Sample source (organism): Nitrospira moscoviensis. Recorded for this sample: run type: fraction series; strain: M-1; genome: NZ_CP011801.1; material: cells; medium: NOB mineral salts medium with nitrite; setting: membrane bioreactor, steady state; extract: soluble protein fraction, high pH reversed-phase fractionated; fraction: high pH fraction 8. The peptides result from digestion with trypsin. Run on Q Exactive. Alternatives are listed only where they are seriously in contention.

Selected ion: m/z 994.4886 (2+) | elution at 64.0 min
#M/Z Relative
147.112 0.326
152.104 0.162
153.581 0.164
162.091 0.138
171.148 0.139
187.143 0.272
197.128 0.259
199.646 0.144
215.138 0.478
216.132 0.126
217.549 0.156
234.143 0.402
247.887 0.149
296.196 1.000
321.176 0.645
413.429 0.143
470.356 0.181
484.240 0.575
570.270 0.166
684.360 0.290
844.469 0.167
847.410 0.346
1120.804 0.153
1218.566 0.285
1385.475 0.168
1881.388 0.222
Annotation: 147.112 is y1 | 234.143 is y2 | 321.176 is y3 | 484.240 is y4 | 684.360 is y6 | 847.410 is y7 | 1218.566 is y10 | 215.138 is b2 | 216.132 is y2-H2O | 197.128 is b2-H2O | 296.196 is b3-H2O | 187.143 is a2
Likeliest peptide: LTVVDNQFSHYSIYSSK - confident
Formula: C90H134N22O29 | Monoisotopic mass: 1986.9687 Da | Share of listed intensity explained: 69% | Bond coverage: 8 of 16 | Organism: Nitrospira moscoviensis | Residues the ladder does not order: L1-T2, V3-Q7, F8-H10, S12-I13